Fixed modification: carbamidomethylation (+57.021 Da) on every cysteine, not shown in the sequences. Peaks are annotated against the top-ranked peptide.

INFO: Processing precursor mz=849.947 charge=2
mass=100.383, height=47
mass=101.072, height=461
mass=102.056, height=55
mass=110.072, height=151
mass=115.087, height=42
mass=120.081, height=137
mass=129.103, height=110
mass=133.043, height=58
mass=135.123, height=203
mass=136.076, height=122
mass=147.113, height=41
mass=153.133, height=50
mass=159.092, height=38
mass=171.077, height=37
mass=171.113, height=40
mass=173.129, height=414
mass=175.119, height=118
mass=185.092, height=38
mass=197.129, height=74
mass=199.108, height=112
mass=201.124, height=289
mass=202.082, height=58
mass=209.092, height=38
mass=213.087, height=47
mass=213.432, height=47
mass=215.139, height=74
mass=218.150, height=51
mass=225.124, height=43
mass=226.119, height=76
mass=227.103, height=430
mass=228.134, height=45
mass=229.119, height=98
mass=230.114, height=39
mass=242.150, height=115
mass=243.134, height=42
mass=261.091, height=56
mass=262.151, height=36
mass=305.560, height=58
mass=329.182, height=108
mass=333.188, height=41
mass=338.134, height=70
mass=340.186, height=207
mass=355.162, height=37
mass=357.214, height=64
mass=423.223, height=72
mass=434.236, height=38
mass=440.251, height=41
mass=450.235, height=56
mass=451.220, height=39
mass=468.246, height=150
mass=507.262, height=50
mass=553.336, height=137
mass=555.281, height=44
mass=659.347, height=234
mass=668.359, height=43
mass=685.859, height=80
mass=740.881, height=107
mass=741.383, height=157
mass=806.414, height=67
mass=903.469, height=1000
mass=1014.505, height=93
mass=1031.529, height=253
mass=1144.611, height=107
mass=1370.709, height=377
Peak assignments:
* 101.072 = imm. Q
* 102.056 = imm. E
* 120.081 = imm. F
* 173.129 = a2
* 175.119 = y1
* 199.108 = int. PE-CO
* 201.124 = b2
* 209.092 = int. PE-H2O
* 215.139 = int. EI-CO
* 225.124 = int. EI-H2O
* 226.119 = int. QP
* 227.103 = int. PE
* 230.114 = int. QT
* 242.150 = int. LQ
* 243.134 = int. EI
* 262.151 = y2
* 329.182 = b3
* 333.188 = y3
* 340.186 = int. PEI
* 355.162 = int. QPE
* 434.236 = y4
* 468.246 = int. LQPE
* 507.262 = y9-H2O^2+
* 555.281 = b5
* 659.347 = y6
* 668.359 = b6
* 685.859 = y12^2+
* 740.881 = y13-H2O^2+
* 741.383 = y13-H2O^2+ 13C
* 806.414 = y7
* 903.469 = y8
* 1014.505 = y9-NH3
* 1031.529 = y9
* 1144.611 = y10
* 1370.709 = y12
Possible identities:
1. SLQPEIQPFPQTASR, very high
PTMs: none
Formula: C75H119N21O24
Matched intensity: 74%
Bonds covered: 11 of 14
From protein: Histidine-rich glycoprotein (Hrg, Q9ESB3)

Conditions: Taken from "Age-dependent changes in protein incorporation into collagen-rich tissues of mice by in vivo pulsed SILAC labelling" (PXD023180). Origin (species): Mus musculus. Experimental condition: treatment: pulsed SILAC heavy lysine diet. The digestion used trypsin. The technique used to fragment the peptides was HCD.